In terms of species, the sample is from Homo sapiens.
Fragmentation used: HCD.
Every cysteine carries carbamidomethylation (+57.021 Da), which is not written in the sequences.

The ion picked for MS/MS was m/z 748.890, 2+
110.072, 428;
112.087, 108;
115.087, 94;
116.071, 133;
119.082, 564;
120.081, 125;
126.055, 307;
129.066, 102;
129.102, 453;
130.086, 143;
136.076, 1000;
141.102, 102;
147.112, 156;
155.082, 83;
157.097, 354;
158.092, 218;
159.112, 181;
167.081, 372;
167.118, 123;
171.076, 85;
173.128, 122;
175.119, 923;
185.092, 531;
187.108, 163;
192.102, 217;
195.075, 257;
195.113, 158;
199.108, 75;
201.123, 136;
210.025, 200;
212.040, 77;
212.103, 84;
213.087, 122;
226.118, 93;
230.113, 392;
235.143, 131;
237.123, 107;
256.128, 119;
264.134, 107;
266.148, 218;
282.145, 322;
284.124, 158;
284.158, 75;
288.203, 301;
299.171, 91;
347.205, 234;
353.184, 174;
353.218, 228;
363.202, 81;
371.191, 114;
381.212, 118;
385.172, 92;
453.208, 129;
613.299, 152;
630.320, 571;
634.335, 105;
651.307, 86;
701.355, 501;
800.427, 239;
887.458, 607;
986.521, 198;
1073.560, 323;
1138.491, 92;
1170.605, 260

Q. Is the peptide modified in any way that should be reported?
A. Yes, it bears deamidation on Q12.

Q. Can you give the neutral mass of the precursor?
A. Mass (neutral) 1495.765 Da, computed as (m/z − 1.00728) × 2.

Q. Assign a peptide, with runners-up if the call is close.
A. TQPPSVSVAPGQ[Deamidated]TAR
Match confidence: 99%

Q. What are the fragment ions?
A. 175.119 y1; 347.205 y3; 630.320 y6; 701.355 y7; 800.427 y8; 887.458 y9; 986.521 y10; 1073.560 y11; 1170.605 y12; 634.335 y13 2+; 230.113 b2; 158.092 y1-NH3; 613.299 y6-NH3; 212.103 b2-H2O; 213.087 b2-NH3; 299.171 a3; 226.118 int(APG); 264.134 int(PPS-H2O); 266.148 int(PSV-H2O); 282.145 int(PPS); 284.124 int(PGQ[Deamidated]); 284.158 int(PSV); 371.191 int(PSVS); 381.212 int(PPSV); 385.172 int(PGQ[Deamidated]T); 112.087 imm. R-NH3